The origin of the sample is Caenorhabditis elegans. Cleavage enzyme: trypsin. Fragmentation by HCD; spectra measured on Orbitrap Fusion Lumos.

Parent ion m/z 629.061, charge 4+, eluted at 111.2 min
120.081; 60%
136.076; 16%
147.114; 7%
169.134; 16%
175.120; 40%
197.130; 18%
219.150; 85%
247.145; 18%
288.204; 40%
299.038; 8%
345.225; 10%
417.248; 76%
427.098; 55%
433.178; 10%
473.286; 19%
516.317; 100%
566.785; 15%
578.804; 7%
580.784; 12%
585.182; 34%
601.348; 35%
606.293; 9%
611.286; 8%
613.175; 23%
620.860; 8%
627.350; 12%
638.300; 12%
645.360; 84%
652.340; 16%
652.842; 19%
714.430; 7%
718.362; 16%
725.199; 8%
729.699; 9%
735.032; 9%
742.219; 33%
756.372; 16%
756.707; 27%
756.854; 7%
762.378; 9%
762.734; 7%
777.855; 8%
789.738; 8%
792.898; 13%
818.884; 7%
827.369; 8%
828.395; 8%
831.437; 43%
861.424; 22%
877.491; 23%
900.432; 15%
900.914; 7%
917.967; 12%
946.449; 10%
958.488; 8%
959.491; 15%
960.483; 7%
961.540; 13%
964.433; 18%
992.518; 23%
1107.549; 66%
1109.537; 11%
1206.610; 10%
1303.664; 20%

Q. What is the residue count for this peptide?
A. 22 amino acid residues.

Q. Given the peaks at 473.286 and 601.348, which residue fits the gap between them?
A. The gap is 128.062, which matches glutamine (Q), residue mass 128.059.

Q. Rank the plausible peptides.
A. FVDGLM[+15.9949]IHSGHPVN[+0.9840]DYIQQAVR
Certainty: 99%

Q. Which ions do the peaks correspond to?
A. 175.120 -> y1 | 345.225 -> y3 | 473.286 -> y4 | 601.348 -> y5 | 714.430 -> y6 | 877.491 -> y7 | 992.518 -> y8 | 1107.549 -> y9 | 1206.610 -> y10 | 1303.664 -> y11 | 652.340 -> y11^2 | 792.898 -> y14^2 | 861.424 -> y15^2 | 917.967 -> y16^2 | 756.372 -> y20^3 | 247.145 -> b2 | 818.884 -> b15^2 | 638.300 -> b17^3 | 219.150 -> a2 | 433.178 -> int DGLM[+15.9949] | 120.081 -> imm F | 136.076 -> imm Y | 652.842 -> y11^2 isotope | 756.707 -> y20^3 isotope

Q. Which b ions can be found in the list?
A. b2, b15 and b17.

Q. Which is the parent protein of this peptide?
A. Small ribosomal subunit protein uS3 (rps-3, P48152), residues 154 to 175.

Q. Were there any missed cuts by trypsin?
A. None.

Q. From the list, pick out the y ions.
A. y1, y3, y4, y5, y6, y7, y8, y9, y10, y11, y14, y15, y16 and y20.